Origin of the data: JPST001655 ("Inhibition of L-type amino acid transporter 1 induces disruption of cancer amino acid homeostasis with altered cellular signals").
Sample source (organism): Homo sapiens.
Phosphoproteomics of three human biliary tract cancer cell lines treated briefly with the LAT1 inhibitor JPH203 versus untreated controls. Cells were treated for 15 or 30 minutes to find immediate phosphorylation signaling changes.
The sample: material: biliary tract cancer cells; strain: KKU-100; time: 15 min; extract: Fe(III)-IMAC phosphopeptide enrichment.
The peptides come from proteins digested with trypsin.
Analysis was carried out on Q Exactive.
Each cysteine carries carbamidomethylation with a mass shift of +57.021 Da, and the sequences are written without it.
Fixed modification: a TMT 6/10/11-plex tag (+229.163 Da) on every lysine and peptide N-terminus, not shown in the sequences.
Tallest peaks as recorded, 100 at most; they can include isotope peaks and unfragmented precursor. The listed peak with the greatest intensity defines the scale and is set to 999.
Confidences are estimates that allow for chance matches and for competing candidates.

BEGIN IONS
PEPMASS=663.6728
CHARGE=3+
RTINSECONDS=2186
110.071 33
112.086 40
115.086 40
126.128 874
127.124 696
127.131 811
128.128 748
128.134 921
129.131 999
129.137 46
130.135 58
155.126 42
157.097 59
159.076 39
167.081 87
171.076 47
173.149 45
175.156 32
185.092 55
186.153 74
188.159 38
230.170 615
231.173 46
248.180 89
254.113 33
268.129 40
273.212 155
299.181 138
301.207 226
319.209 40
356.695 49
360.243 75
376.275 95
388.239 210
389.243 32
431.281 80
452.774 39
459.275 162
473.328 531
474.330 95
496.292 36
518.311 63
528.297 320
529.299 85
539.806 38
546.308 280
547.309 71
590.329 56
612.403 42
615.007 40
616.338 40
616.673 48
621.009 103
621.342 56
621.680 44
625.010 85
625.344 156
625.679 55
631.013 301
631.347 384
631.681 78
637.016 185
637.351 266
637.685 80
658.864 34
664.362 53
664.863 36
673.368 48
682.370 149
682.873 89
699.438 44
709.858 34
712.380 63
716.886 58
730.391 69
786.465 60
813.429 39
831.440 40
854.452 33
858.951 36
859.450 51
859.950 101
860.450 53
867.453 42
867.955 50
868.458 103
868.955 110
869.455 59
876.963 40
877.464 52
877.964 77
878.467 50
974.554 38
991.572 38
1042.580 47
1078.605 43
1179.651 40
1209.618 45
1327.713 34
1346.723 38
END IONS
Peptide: ASAS(ph)PSTSSTSSRPK [high, 90%]; ASASPS(ph)TSSTSSRPK [very low, 5%]
Localization is not certain.
Formula: C73[13C]8H140N21[15N]2O32P
Calculated mass: 1987.9981 Da
Protein: Phosphatase and actin regulator 2 (PHACTR2, O75167)
Residues the ladder does not order: P5-S6, T10-R13
Fragment annotation (top candidate):
imm(R-NH3)	112.086
reporter ion	126.128
reporter ion	127.124
reporter ion	127.131
reporter ion	128.128
reporter ion	128.134
reporter ion	129.131
reporter ion	129.137
reporter ion	130.135
int. PS-CO	157.097
int. SA	159.076
int. PS-H2O	167.081
int. PS	185.092
intact tag	230.170
intact tag M+1	231.173
a1	273.212
b1	301.207
a2	360.243
y1	376.275
b2	388.239
b2 M+1	389.243
a3	431.281
y6++	452.774
b3	459.275
y2	473.328
y2 M+1	474.330
y7++	496.292
b4-H3PO4	528.297
b4-H3PO4 M+1	529.299
y8++	539.806
y9++	590.329
y3-NH3	612.403
b5-H3PO4	625.344
precursor-H3PO4+++	631.013
precursor-H3PO4+++ M+1	631.347
precursor-H3PO4+++ M+2	631.681
y11-H2O++	673.368
y11++	682.370
y11++ M+1	682.873
y4-NH3	699.438
b13-H3PO4++	709.858
b6-H3PO4	712.380
y12-H3PO4++	716.886
y5-NH3	786.465
b7-H3PO4	813.429
y7-NH3	974.554
y7	991.572
y8	1078.605
y9	1179.651